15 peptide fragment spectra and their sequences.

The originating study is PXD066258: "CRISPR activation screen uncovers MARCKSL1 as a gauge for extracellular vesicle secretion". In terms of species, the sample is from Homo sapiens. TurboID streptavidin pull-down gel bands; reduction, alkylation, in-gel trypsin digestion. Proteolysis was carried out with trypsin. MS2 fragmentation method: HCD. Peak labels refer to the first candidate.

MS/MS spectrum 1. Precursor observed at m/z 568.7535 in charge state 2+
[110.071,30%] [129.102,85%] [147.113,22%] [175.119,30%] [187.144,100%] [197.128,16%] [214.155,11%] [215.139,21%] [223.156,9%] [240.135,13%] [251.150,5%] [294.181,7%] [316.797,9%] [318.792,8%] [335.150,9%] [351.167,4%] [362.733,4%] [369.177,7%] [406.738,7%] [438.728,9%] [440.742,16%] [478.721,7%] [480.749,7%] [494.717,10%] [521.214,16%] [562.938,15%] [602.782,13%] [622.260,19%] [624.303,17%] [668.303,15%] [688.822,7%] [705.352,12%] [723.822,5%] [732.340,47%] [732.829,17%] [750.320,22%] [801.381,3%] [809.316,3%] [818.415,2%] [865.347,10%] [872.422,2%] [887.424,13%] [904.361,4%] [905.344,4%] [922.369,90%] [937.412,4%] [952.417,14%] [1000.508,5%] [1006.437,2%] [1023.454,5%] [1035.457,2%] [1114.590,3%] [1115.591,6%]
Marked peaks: 175.12 -> y1, 335.15 -> y2, 521.21 -> y4, 622.26 -> y5, 750.32 -> y6, 865.35 -> y7, 922.37 -> y8, 1035.46 -> y9, 215.14 -> b2, 904.36 -> y8-H2O, 905.34 -> y8-NH3, 197.13 -> b2-H2O, 369.18 -> b4-H2O, 187.14 -> a2
Suggested sequence: TLGDQTGEC(cam)R (high)
Molecular formula: C43H73N15O19S | Precursor mass error: -0.3 ppm | Explained intensity: 42% | Bonds covered: 8 of 9

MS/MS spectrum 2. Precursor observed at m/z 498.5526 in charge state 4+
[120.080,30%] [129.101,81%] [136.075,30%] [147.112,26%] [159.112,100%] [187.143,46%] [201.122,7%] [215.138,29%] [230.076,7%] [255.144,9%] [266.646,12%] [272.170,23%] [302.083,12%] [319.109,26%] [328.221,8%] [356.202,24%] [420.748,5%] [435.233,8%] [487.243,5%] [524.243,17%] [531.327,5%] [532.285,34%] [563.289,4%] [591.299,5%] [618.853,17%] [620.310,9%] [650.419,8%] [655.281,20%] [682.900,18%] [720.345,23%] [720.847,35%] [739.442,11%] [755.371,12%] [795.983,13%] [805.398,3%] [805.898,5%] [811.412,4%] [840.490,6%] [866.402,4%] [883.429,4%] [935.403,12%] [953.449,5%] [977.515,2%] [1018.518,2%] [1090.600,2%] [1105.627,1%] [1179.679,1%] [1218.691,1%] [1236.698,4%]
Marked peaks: 147.11 -> y1, 840.49 -> y7, 420.75 -> y7^2+, 1179.68 -> y10, 1236.70 -> y11, 618.85 -> y11^2+, 682.90 -> y12^2+, 739.44 -> y13^2+, 795.98 -> y14^2+, 129.10 -> y1-H2O, 1218.69 -> y11-H2O, 159.11 -> a2, 328.22 -> int. TLL
Suggested sequence: SVTLLIKGPNKHTLTQIK (fairly high)
Molecular formula: C90H159N25O25 | Precursor mass error: -6.3 ppm | Explained intensity: 37% | Bonds covered: 7 of 17

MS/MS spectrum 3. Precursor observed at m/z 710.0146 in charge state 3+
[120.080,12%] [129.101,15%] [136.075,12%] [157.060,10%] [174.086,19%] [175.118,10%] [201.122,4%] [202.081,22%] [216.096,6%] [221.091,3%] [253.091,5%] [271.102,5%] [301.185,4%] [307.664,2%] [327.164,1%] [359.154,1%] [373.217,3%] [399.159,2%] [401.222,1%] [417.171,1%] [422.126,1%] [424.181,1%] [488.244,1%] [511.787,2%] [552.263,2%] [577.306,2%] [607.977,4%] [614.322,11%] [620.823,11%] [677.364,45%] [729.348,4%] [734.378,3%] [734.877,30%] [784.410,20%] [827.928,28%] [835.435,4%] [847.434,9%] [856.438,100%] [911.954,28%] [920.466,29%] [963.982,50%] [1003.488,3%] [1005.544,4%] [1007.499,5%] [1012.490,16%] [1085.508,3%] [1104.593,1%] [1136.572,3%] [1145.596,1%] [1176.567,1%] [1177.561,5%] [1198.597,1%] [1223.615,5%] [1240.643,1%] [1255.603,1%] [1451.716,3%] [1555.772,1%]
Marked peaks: 175.12 -> y1, 511.79 -> y9^2+, 577.31 -> y10^2+, 1240.64 -> y11, 620.82 -> y11^2+, 677.36 -> y12^2+, 734.88 -> y13^2+, 784.41 -> y14^2+, 827.93 -> y15^2+, 856.44 -> y16^2+, 920.47 -> y17^2+, 963.98 -> y18^2+, 1007.50 -> y19^2+, 202.08 -> b2, 417.17 -> b4, 401.22 -> y3-NH3, 835.44 -> y7-NH3, 1005.54 -> y9-NH3, 1136.57 -> y10-NH3, 1223.62 -> y11-NH3, 1451.72 -> y13-NH3, 847.43 -> y16-H2O^2+, 911.95 -> y17-NH3^2+, 271.10 -> b3-H2O, 399.16 -> b4-H2O, 174.09 -> a2, 201.12 -> int. LS, 216.10 -> int. SQ, 359.15 -> int. GSVD, 120.08 -> immonium F
Suggested sequence: NSSQGSVDLSMGLSSFISRR (high)
Molecular formula: C87H146N28O32S | Precursor mass error: -7.5 ppm | Explained intensity: 80% | Bonds covered: 12 of 19

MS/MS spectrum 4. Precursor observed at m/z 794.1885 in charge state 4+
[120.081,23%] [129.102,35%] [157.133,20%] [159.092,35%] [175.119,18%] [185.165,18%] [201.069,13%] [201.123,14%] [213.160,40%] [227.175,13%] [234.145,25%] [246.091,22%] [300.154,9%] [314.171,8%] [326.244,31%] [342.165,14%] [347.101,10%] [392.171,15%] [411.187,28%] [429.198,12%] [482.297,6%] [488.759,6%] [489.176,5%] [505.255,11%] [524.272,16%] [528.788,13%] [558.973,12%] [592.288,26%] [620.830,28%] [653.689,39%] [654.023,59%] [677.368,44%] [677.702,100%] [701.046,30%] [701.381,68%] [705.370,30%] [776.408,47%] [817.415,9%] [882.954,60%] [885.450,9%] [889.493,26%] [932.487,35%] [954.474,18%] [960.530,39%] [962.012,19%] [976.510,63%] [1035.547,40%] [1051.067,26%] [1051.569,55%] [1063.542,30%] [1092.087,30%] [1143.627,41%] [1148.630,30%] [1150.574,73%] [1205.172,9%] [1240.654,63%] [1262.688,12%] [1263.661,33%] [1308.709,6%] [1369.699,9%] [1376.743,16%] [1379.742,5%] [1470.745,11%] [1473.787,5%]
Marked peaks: 175.12 -> y1, 392.17 -> y3, 505.26 -> y4, 592.29 -> y5, 705.37 -> y6, 776.41 -> y7, 889.49 -> y8, 960.53 -> y9, 558.97 -> b17^3+, 653.69 -> b20^3+, 677.37 -> b21^3+, 1051.07 -> b22^2+, 701.05 -> b22^3+, 654.02 -> b20^3+ iso1, 677.70 -> b21^3+ iso1, 701.38 -> b22^3+ iso1, 1051.57 -> b22^2+ iso1
Suggested sequence: GRVRPGETLLIHSGSGGVGQAAIAIALSLGC(cam)R (fairly high)
Molecular formula: C135H233N45O41S | Precursor mass error: -0.1 ppm | Explained intensity: 38% | Bonds covered: 12 of 31

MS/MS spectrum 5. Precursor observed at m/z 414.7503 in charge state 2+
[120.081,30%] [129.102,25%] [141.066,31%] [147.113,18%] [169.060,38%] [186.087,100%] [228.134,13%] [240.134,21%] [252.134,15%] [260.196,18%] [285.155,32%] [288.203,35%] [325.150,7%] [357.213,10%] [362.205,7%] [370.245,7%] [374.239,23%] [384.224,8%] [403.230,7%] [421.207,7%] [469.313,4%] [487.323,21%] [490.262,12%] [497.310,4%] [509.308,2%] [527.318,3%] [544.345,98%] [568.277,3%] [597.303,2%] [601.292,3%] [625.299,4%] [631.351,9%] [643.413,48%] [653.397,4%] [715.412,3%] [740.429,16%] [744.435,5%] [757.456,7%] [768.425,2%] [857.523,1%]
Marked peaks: 147.11 -> y1, 260.20 -> y2, 374.24 -> y3, 487.32 -> y4, 544.35 -> y5, 643.41 -> y6, 757.46 -> y7, 186.09 -> b2, 285.16 -> b3, 129.10 -> y1-H2O, 357.21 -> y3-NH3, 469.31 -> y4-H2O, 527.32 -> y5-NH3, 740.43 -> y7-NH3, 169.06 -> b2-NH3, 325.15 -> b4-NH3, 228.13 -> int. LN, 384.22 -> int. NVGL
Suggested sequence: ANVGLNLK (high)
Molecular formula: C36H65N11O11 | Precursor mass error: -0.5 ppm | Explained intensity: 70% | Bonds covered: 7 of 7

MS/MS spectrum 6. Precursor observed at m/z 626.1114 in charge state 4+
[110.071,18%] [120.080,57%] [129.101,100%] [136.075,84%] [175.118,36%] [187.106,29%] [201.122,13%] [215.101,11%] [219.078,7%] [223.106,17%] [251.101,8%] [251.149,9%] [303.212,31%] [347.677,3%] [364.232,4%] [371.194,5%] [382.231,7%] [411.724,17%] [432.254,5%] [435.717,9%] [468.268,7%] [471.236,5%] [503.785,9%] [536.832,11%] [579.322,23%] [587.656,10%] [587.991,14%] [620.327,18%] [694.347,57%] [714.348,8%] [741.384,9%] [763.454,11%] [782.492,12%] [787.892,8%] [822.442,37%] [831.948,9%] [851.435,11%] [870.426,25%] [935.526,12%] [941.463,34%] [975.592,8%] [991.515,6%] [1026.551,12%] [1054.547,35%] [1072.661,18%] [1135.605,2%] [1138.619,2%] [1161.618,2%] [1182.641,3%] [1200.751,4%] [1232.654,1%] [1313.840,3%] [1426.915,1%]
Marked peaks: 175.12 -> y1, 763.45 -> y6, 382.23 -> y6^2+, 1072.66 -> y9, 536.83 -> y9^2+, 1200.75 -> y10, 1313.84 -> y11, 1426.92 -> y12, 782.49 -> y13^2+, 251.10 -> b2, 223.11 -> a2, 364.23 -> int. IHL, 110.07 -> immonium H, 136.08 -> immonium Y
Suggested sequence: YSTSLSWIHLLKPLVHLQLPR (fairly high)
Molecular formula: C119H189N31O28 | Precursor mass error: -6.1 ppm | Explained intensity: 26% | Bonds covered: 8 of 20

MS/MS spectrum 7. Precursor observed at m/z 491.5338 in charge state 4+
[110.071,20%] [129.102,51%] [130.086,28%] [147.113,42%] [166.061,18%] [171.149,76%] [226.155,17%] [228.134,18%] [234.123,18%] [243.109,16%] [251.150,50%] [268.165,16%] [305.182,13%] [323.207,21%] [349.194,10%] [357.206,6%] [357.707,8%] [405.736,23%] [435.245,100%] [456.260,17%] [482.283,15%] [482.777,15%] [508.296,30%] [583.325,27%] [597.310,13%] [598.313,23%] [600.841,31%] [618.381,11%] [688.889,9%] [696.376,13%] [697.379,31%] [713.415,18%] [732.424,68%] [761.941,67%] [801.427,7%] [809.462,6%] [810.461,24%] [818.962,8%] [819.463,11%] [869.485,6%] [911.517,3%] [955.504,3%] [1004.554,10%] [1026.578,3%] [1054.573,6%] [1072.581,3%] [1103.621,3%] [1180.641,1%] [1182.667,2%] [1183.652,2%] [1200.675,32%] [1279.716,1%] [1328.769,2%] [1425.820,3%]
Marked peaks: 147.11 -> y1, 1004.55 -> y9, 1103.62 -> y10, 1200.68 -> y11, 600.84 -> y11^2+, 1328.77 -> y12, 1425.82 -> y13, 713.42 -> y13^2+, 761.94 -> y14^2+, 508.30 -> y14^3+, 818.96 -> y15^2+, 129.10 -> y1-H2O, 130.09 -> y1-NH3, 1182.67 -> y11-H2O, 1183.65 -> y11-NH3, 171.15 -> a2, 323.21 -> int. PPK, 456.26 -> int. KPVM, 819.46 -> y15^2+ iso1
Suggested sequence: VVQNPPKPVMTTRPTAVK (fairly high)
Molecular formula: C87H151N25O24S | Precursor mass error: -1.2 ppm | Explained intensity: 42% | Bonds covered: 8 of 17

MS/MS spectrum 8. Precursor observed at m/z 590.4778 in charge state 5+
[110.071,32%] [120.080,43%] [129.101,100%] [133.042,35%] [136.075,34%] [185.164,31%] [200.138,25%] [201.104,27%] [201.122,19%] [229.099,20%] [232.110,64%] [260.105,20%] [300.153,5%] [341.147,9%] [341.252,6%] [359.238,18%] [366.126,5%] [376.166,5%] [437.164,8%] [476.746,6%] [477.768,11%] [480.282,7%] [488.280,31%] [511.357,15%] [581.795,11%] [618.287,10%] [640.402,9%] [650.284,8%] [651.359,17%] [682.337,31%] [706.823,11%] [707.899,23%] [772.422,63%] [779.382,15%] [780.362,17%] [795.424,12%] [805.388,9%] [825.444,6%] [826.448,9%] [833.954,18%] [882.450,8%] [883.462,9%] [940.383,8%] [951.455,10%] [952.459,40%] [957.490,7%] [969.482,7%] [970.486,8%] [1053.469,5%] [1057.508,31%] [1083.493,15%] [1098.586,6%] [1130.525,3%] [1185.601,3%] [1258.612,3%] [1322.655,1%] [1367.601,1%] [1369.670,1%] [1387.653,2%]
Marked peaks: 359.24 -> y3, 488.28 -> y4, 1057.51 -> y9, 1185.60 -> y10, 1322.66 -> y11, 260.11 -> b2, 133.04 -> a1, 232.11 -> a2, 300.15 -> int. ALD, 366.13 -> int. SYD, 110.07 -> immonium H, 136.08 -> immonium Y
Suggested sequence: C(cam)VVSEAGKALDMSYDHKPEDEVELAR (fairly high)
Molecular formula: C124H198N34O45S2 | Precursor mass error: -5.6 ppm | Explained intensity: 28% | Bonds covered: 6 of 25

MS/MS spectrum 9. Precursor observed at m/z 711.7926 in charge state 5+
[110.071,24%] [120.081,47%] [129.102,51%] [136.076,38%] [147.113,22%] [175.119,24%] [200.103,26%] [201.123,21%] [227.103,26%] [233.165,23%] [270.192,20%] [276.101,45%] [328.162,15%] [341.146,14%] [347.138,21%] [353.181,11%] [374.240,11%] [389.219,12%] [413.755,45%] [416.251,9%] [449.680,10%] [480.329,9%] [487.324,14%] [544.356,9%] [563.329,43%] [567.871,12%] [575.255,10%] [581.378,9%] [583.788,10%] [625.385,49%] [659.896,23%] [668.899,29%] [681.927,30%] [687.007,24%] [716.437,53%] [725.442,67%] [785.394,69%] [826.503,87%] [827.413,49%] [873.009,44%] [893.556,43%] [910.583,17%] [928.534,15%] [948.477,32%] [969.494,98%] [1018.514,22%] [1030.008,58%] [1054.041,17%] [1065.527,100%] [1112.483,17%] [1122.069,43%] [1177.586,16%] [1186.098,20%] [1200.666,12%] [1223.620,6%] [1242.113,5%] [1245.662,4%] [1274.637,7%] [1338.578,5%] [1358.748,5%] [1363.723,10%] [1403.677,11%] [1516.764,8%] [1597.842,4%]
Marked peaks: 147.11 -> y1, 374.24 -> y3, 487.32 -> y4, 826.50 -> y7, 413.76 -> y7^2+, 1200.67 -> y10, 1363.72 -> y11, 1597.84 -> y13, 969.49 -> y16^2+, 270.19 -> b2, 480.33 -> b4, 581.38 -> b5, 893.56 -> b8, 567.87 -> b10^2+, 625.39 -> b11^2+, 681.93 -> b12^2+, 725.44 -> b13^2+, 129.10 -> y1-H2O, 175.12 -> b3-H2O^2+, 716.44 -> b13-H2O^2+, 341.15 -> int. PEN, 353.18 -> int. SPAP, 575.26 -> int. PENPH, 110.07 -> immonium H, 136.08 -> immonium Y
Suggested sequence: LRPITAQLKIDISPAPENPHYC(cam)LTPELLQVK (high)
Molecular formula: C161H264N42O46S | Precursor mass error: -1.8 ppm | Explained intensity: 44% | Bonds covered: 16 of 30

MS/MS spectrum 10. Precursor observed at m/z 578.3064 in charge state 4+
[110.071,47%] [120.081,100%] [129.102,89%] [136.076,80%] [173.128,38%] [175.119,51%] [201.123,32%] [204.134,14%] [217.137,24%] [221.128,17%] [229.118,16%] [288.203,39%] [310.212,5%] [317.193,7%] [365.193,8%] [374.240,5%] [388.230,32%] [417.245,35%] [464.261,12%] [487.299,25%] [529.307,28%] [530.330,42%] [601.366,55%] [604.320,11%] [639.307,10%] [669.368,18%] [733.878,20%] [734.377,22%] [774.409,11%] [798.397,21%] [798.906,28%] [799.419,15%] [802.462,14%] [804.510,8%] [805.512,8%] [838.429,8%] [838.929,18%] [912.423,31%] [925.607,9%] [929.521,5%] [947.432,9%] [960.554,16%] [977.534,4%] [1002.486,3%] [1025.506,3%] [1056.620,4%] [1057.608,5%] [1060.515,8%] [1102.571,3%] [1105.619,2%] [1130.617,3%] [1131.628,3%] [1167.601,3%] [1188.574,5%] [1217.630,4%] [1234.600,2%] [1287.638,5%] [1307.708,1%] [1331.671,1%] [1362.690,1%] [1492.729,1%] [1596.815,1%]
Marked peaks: 175.12 -> y1, 947.43 -> y7, 1060.52 -> y8, 1188.57 -> y9, 1287.64 -> y10, 229.12 -> b2, 1105.62 -> b10-NH3, 201.12 -> a2
Suggested sequence: LDIDEKPLVVQLNWNKDDR (fairly high)
Molecular formula: C102H164N28O33 | Precursor mass error: -2.2 ppm | Explained intensity: 11% | Bonds covered: 6 of 18

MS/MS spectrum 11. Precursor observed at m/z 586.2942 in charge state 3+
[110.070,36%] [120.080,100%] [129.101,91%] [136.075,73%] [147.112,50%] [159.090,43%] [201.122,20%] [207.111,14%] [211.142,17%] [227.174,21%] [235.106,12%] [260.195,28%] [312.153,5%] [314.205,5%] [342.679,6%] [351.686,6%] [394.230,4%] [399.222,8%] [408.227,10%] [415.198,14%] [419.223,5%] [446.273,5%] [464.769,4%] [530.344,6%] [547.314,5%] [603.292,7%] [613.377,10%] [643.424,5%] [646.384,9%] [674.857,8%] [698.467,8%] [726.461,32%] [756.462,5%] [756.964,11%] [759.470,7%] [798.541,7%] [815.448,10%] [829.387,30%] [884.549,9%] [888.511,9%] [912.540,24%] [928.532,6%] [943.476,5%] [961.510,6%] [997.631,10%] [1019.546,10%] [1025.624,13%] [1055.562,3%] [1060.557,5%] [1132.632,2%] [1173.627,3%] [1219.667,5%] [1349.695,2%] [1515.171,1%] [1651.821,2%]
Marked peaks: 147.11 -> y1, 419.22 -> y4, 547.31 -> y5, 646.38 -> y6, 759.47 -> y7, 888.51 -> y8, 1019.55 -> y9, 1132.63 -> y10, 1219.67 -> y11, 674.86 -> y12^2+, 129.10 -> y1-H2O, 201.12 -> y2-NH3, 1651.82 -> y15-H2O, 136.08 -> immonium Y
Suggested sequence: SSAYESLMEIVKNSAK (high)
Molecular formula: C75H125N19O27S | Precursor mass error: -6.0 ppm | Explained intensity: 35% | Bonds covered: 10 of 15

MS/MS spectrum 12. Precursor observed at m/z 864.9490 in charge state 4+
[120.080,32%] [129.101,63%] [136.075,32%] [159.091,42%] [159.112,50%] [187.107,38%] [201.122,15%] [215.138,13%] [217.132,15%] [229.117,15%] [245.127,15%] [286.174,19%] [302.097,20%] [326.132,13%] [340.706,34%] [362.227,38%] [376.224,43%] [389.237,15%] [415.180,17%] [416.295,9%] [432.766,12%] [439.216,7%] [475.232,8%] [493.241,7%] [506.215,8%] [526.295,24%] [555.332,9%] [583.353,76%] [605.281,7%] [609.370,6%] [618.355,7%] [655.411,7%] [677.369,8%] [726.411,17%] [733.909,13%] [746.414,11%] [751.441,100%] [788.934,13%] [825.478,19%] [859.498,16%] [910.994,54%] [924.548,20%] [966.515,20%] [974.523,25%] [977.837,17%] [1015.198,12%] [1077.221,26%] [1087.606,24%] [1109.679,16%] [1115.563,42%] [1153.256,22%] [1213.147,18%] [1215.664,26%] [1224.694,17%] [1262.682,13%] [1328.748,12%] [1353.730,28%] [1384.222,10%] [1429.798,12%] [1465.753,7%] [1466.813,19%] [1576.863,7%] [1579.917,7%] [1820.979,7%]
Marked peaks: 416.30 -> y3, 618.36 -> y5, 746.41 -> y6, 859.50 -> y7, 974.52 -> y8, 1087.61 -> y9, 1215.66 -> y10, 1328.75 -> y11, 1429.80 -> y12, 1576.86 -> y13, 788.93 -> y13^2+, 526.30 -> y13^3+, 1820.98 -> y15, 910.99 -> y15^2+, 187.11 -> b2, 286.17 -> b3, 966.52 -> y16-NH3^2+, 159.11 -> a2, 493.24 -> int. PFFT, 120.08 -> immonium F, 136.08 -> immonium Y
Suggested sequence: SVVYQQSSKESATLQPFFTLQLDIQSDKIR (fairly high)
Molecular formula: C154H246N40O50 | Precursor mass error: -7.7 ppm | Explained intensity: 32% | Bonds covered: 13 of 29

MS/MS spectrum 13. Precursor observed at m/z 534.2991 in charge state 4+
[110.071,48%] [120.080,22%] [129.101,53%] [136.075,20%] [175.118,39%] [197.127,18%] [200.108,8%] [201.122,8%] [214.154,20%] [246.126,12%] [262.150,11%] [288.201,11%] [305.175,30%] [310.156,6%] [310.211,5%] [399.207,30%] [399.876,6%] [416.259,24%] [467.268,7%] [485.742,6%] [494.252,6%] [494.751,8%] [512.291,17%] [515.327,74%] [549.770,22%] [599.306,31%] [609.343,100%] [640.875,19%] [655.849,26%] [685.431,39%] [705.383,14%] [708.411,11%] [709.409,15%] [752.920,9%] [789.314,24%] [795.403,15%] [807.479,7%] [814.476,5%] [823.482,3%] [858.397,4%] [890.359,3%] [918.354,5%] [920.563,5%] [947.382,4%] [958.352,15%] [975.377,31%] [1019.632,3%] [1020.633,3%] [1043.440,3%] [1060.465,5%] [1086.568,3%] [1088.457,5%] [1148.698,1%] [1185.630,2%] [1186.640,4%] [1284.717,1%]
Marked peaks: 175.12 -> y1, 262.15 -> y2, 399.21 -> y3, 200.11 -> y3^2+, 512.29 -> y4, 609.34 -> y5, 305.18 -> y5^2+, 708.41 -> y6, 807.48 -> y7, 920.56 -> y8, 1019.63 -> y9, 599.31 -> b6, 494.25 -> b10^2+, 485.74 -> b10-NH3^2+, 549.77 -> b11-NH3^2+, 655.85 -> b13-NH3^2+, 705.38 -> b14-NH3^2+, 214.15 -> a2, 197.13 -> int. VP, 310.21 -> int. VPL, 110.07 -> immonium H, 1020.63 -> y9 iso1
Suggested sequence: QLGGKDGPPHQVLVVPLHSR (high)
Molecular formula: C95H156N30O26 | Precursor mass error: -6.3 ppm | Explained intensity: 50% | Bonds covered: 11 of 19

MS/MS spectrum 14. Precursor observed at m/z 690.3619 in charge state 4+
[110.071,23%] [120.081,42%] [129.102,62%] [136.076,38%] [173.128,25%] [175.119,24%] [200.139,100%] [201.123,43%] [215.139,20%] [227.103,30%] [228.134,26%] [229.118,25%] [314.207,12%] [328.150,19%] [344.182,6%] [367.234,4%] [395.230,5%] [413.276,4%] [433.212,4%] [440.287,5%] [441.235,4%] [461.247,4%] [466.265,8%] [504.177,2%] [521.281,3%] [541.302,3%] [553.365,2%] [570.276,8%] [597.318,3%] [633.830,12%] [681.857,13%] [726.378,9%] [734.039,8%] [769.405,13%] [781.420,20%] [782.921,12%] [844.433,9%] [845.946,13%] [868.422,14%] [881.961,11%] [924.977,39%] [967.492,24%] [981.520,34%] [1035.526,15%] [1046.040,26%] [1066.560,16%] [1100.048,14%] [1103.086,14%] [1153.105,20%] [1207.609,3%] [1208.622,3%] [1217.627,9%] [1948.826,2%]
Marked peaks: 175.12 -> y1, 433.21 -> y6^2+, 681.86 -> y11^2+, 781.42 -> y13^2+, 521.28 -> y13^3+, 845.95 -> y14^2+, 924.98 -> y16^2+, 981.52 -> y17^2+, 1046.04 -> y18^2+, 1153.11 -> y20^2+, 1217.63 -> y21^2+, 844.43 -> y22^3+, 228.13 -> b2, 1208.62 -> y21-H2O^2+, 200.14 -> a2, 173.13 -> int. LS-CO, 201.12 -> int. LS, 215.14 -> int. TL, 227.10 -> int. PE, 328.15 -> int. PET, 344.18 -> int. ETL, 441.24 -> int. IPET, 570.28 -> int. PETLE, 120.08 -> immonium F
Suggested sequence: NIPETLELSAEAKAALLEFEERER (fairly high)
Molecular formula: C120H196N32O42 | Precursor mass error: +0.0 ppm | Explained intensity: 59% | Bonds covered: 11 of 23

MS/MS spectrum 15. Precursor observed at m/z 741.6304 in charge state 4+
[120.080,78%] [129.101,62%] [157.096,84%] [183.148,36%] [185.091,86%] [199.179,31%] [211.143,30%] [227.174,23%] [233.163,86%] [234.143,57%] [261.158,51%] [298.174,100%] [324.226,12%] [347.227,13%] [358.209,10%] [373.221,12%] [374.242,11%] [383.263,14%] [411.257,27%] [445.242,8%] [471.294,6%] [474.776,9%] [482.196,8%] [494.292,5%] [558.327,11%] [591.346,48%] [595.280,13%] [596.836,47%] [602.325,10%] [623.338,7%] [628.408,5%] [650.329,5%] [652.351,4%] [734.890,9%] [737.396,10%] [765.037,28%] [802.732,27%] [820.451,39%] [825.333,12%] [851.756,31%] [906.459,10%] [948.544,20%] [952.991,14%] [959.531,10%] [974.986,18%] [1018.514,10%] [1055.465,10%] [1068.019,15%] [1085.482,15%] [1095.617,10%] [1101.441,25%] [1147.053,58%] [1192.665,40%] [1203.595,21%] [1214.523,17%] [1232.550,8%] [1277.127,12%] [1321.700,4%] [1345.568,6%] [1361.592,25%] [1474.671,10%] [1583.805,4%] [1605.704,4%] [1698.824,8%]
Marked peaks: 234.14 -> y2, 347.23 -> y3, 494.29 -> y4, 591.35 -> y5, 820.45 -> y7, 948.54 -> y8, 474.78 -> y8^2+, 1095.62 -> y9, 1192.67 -> y10, 596.84 -> y10^2+, 1321.70 -> y11, 734.89 -> y12^2+, 1583.81 -> y13, 1698.82 -> y14, 906.46 -> y15^2+, 974.99 -> y16^2+, 650.33 -> y16^3+, 1068.02 -> y18^2+, 1147.05 -> y20^2+, 765.04 -> y20^3+, 1203.60 -> y21^2+, 802.73 -> y21^3+, 1277.13 -> y22^2+, 851.76 -> y22^3+, 185.09 -> b2, 298.17 -> b3, 411.26 -> b4, 558.33 -> b5, 129.10 -> y1-H2O, 652.35 -> y11-H2O^2+, 157.10 -> a2, 383.26 -> a4, 183.15 -> int. PI-CO, 199.18 -> int. II-CO, 211.14 -> int. PI, 227.17 -> int. II, 233.16 -> int. IF-CO, 261.16 -> int. IF, 324.23 -> int. PII, 358.21 -> int. PFI, 373.22 -> int. PFK, 374.24 -> int. IIF, 445.24 -> int. PFIS, 471.29 -> int. PIIF, 602.33 -> int. PFKTQ, 120.08 -> immonium F
Suggested sequence: SPIIFIGTGEHIDDFEPFKTQPFISK (high)
Molecular formula: C140H207N31O40 | Precursor mass error: -6.5 ppm | Explained intensity: 86% | Bonds covered: 20 of 25